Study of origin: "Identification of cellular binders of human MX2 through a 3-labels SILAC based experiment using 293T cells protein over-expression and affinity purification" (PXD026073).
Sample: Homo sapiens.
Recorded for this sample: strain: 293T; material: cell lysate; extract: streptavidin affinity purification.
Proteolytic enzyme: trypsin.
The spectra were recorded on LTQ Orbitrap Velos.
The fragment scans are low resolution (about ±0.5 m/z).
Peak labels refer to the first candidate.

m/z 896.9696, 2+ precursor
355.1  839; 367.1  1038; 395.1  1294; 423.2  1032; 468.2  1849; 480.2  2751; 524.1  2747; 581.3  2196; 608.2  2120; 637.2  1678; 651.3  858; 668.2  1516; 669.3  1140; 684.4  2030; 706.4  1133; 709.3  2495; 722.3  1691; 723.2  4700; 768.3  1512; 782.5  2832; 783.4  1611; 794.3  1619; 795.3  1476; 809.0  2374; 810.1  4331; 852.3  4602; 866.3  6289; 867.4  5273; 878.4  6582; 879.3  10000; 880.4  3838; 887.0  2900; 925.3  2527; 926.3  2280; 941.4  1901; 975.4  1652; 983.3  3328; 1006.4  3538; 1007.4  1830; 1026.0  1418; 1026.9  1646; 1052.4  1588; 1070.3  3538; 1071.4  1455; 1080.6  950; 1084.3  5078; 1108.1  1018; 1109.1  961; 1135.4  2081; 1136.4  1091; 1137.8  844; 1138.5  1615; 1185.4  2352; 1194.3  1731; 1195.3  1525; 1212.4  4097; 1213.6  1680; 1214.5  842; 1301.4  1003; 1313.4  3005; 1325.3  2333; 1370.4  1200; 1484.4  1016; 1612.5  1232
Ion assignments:
y3 +NQR(+6.02): 423.2
y4 +G: 480.2
y5 +Q: 608.2
y6 +D: 723.2
y7 +E: 852.3
y8 +M: 983.3
y9 +T: 1084.3
y10 +Q: 1212.4
y11 +L: 1325.3
b4: 355.1
b5 +L: 468.2
b6 +L: 581.3
b7 +Q: 709.3
b9 +TM: 941.4
b10 +E: 1070.3
b11 +D: 1185.4
b12 +Q: 1313.4
b13 +G: 1370.4
b14 +N: 1484.4
y10-H2O: 1194.3
b10-H2O: 1052.4
b10 13C: 1071.4
Proposed peptide: VIAALLQTMEDQGNQR(+6.02)
Reliability: high
Molecular formula: C68[13C]6H127N23O26S | Monoisotopic mass: 1791.9245 Da | Precursor error: +0.1 ppm | Bond coverage: 11 of 15 | Species: Homo sapiens